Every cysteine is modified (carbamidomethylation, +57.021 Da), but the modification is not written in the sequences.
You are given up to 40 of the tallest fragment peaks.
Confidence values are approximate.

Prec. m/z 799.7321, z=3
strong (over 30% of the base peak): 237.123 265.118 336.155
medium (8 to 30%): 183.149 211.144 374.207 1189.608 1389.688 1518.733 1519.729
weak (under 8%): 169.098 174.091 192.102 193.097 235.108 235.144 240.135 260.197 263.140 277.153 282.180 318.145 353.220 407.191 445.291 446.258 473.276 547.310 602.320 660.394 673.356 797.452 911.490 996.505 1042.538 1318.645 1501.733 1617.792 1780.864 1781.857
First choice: TYAAPLYVEAEFMNHLTGEIK (confidence 99%)
Mods: none | Formula: C110H165N25O33S | Calculated monoisotopic mass: 2396.1722 Da | Precursor error: +0.9 ppm | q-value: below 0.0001 | Measured neutral mass: 2396.174 Da | Residues the ladder does not order: T1-Y2, P5-L6, G18-E19, I20-K21
Peak labels: int AP = 169.098, int PL-CO = 183.149, int PL = 211.144, int YA = 235.108, int YV-CO = 235.144, a2 = 237.123, int AAP = 240.135, y2 = 260.197, int YV = 263.140, b2 = 265.118, int LY = 277.153, int APL = 282.180, b3-H2O = 318.145, b3 = 336.155, int AAPL = 353.220, int PLY = 374.207, b4 = 407.191, y4 = 446.258, int PLYV = 473.276, y5 = 547.310, int PLYVE = 602.320, y6 = 660.394, int PLYVEA = 673.356, y7 = 797.452, y8 = 911.490, y9 = 1042.538, y10 = 1189.608, y11 = 1318.645, y12 = 1389.688, y13 = 1518.733, y13 isotope = 1519.729, y14 = 1617.792, y15 = 1780.864, y15 isotope = 1781.857

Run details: The sample analysed here came from Microbacterium sp. Recorded for this sample: strain: HG3. Peptides were produced with trypsin as the protease. Tandem mass spectra were obtained on Q Exactive HF.